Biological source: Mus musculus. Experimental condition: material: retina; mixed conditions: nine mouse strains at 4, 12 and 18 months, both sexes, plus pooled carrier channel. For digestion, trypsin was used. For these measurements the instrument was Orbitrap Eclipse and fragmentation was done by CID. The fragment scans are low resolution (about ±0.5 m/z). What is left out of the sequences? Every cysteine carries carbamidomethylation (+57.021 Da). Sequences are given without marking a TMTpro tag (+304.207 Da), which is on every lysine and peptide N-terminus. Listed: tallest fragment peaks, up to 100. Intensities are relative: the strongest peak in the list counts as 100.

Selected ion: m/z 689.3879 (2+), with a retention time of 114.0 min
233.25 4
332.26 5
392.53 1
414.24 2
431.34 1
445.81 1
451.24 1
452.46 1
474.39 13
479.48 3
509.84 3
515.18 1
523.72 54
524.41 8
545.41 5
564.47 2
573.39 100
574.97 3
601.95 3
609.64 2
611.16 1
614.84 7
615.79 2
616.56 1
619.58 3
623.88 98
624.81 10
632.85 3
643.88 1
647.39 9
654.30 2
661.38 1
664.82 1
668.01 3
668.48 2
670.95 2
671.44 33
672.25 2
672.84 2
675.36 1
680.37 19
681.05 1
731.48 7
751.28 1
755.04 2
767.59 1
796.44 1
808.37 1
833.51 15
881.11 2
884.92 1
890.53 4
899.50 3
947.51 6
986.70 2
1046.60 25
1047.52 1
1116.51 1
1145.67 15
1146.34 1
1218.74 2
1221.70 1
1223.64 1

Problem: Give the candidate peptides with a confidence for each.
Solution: SSPAWGGVVTL
Probability: 99%

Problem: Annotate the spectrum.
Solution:
233.25: y2
332.26: y3
431.34: y4
545.41: y6
731.48: y7
899.50: y9
479.48: b2
647.39: b4
833.51: b5
890.53: b6
947.51: b7
1046.60: b8
1145.67: b9
680.37: prec-18^2
1047.52: b8 M+1

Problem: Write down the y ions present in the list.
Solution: y2, y3, y4, y6, y7 and y9.

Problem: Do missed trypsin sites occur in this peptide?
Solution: Count: 0.

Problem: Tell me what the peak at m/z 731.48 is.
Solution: The peak at m/z 731.48 is y7: the last 7 residues (WGGVVTL), charge 1+.